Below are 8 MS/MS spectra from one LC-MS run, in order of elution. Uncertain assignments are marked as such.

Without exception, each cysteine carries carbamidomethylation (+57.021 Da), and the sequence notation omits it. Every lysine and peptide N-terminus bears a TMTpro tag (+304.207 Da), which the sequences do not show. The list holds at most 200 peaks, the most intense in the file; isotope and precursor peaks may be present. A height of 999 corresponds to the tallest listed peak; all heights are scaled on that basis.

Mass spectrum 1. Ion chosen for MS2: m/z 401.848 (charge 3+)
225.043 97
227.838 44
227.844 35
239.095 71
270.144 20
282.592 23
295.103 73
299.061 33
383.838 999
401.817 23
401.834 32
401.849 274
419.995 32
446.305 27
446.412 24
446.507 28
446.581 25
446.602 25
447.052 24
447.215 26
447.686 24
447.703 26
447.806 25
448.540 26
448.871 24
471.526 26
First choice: no peptide assigned

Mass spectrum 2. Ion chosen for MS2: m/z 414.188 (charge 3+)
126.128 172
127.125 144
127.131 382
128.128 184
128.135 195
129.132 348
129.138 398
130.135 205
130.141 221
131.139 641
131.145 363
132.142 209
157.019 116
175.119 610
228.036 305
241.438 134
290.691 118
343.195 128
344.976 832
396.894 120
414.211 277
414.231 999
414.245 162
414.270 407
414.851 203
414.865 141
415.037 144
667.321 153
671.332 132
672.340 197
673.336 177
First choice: unknown

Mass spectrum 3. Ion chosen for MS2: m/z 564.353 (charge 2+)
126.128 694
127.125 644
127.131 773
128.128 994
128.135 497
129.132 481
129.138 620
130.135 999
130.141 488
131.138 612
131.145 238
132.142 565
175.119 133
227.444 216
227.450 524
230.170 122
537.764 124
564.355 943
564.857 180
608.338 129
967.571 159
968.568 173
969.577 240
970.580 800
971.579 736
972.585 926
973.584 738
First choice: unidentified

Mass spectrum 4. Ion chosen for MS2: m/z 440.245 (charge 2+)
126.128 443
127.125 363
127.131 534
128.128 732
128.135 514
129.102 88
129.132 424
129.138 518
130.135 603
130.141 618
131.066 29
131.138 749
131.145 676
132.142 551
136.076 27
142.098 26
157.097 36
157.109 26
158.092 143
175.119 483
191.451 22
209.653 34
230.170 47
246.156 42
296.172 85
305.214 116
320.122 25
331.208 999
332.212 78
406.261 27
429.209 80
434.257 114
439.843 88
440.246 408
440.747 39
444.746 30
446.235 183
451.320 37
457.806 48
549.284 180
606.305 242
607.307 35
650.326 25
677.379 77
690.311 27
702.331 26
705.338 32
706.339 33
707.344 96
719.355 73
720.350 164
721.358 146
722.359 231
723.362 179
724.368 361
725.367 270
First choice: not identified

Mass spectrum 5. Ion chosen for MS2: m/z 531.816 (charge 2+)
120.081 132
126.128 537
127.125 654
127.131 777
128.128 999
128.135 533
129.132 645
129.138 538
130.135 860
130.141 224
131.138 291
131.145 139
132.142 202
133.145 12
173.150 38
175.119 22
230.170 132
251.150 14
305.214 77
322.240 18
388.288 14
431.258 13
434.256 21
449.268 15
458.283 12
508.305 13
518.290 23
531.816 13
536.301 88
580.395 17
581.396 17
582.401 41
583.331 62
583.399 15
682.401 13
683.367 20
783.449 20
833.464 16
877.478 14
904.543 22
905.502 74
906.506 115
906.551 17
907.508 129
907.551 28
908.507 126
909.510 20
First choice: unassigned
Several fragments fit a peptide of similar m/z: GSSFQTVSALHR/3 at m/z 531.96, with y1 175.119, b2 449.268, b3 536.301, y5 583.331, y6 682.401, b4 683.367, y7 783.449

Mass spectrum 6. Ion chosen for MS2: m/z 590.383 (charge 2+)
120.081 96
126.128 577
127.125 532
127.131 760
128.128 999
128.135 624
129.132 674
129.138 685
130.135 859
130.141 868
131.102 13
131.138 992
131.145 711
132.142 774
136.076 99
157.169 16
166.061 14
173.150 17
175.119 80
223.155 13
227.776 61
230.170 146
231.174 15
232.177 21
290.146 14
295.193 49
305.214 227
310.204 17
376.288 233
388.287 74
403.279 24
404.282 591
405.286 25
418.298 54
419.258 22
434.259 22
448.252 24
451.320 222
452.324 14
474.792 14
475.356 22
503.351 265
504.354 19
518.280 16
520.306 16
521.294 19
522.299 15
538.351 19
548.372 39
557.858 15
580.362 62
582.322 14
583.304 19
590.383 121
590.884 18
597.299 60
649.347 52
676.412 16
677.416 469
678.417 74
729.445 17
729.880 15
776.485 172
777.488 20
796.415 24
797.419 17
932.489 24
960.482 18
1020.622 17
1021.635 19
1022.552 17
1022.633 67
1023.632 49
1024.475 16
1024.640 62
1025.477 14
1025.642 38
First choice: no confident match

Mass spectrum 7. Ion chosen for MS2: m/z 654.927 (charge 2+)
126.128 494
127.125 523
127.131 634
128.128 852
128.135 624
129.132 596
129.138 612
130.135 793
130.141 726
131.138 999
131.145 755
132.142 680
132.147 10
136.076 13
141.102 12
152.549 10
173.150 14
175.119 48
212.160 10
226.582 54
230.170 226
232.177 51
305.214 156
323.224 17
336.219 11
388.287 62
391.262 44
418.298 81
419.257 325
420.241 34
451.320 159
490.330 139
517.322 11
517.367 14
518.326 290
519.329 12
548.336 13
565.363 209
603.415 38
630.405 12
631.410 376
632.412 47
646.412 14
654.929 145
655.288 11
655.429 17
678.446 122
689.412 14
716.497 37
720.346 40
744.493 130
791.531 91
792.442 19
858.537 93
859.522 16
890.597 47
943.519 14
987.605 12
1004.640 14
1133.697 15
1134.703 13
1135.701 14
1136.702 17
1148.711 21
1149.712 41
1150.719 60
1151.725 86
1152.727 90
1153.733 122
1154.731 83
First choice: unassigned

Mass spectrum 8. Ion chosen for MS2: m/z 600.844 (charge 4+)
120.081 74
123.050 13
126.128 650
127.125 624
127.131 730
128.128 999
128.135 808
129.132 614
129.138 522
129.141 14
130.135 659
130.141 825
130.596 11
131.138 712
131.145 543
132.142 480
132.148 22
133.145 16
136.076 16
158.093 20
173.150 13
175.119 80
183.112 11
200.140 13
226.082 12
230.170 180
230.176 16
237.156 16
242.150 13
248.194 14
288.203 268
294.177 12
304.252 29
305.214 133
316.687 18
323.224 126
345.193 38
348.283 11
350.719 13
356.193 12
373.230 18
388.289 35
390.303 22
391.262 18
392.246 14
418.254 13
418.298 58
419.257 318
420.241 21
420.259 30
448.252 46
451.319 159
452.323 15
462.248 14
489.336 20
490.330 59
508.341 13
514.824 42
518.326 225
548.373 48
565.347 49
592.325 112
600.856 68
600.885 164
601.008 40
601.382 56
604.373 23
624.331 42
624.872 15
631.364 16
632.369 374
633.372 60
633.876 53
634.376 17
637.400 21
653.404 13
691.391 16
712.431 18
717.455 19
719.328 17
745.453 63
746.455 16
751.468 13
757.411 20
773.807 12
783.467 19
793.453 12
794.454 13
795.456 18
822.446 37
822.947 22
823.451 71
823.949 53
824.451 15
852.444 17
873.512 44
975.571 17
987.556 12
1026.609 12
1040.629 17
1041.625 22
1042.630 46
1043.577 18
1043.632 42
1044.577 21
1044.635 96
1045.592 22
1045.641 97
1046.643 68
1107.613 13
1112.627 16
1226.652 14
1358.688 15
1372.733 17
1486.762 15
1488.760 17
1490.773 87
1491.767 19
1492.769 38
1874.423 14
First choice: none found

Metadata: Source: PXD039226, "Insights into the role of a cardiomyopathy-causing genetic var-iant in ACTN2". Species of origin: Mus musculus. Experimental condition: strain: C57BL/6J; material: embryonic heart ventricle; time: embryonic day 15.5; multiplexed genotypes: wild type and homozygous Actn2 p.Met228Thr (6 each). Digestion was done with trypsin. The measurements were made on Q Exactive HF.